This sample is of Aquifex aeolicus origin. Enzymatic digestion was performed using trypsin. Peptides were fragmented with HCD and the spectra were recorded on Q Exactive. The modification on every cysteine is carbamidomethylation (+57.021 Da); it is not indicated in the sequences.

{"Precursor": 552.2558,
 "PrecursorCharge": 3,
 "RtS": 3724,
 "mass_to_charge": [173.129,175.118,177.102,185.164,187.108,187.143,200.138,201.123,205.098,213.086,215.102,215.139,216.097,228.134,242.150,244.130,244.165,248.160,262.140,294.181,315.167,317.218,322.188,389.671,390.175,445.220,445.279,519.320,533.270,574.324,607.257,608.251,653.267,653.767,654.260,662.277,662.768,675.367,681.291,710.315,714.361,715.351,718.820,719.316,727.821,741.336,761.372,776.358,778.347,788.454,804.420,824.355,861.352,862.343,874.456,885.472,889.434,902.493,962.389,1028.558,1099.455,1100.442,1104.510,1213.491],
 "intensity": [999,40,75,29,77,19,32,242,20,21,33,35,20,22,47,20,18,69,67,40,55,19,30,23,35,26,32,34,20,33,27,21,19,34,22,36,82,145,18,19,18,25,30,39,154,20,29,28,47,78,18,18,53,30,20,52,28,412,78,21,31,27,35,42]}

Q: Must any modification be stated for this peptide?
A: Nope.

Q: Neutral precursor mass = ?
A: The value is 1653.746 Da, the product of (m/z − 1.00728) and 3.

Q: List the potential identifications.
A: TVIQNHTFYCEDK
Certainty: 99%
Other candidates: -

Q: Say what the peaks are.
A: 173.13: a2 | 201.12: b2 | 242.15: int(IQ) | 244.13: y2-H2O | 262.14: y2 | 607.26: y9++ | 662.28: y10-H2O++ | 662.77: y10-NH3++ | 675.37: b6-H2O | 718.82: y11-H2O++ | 719.32: y11-NH3++ | 727.82: y11++ | 861.35: y6 | 962.39: y7 | 1099.46: y8 | 1213.49: y9
Looks chimeric with: TVNLTEQGIK, charge 2, m/z 551.81; its peaks: 315.17: b3 | 317.22: y3 | 445.28: y4 | 788.45: y7 | 902.49: y8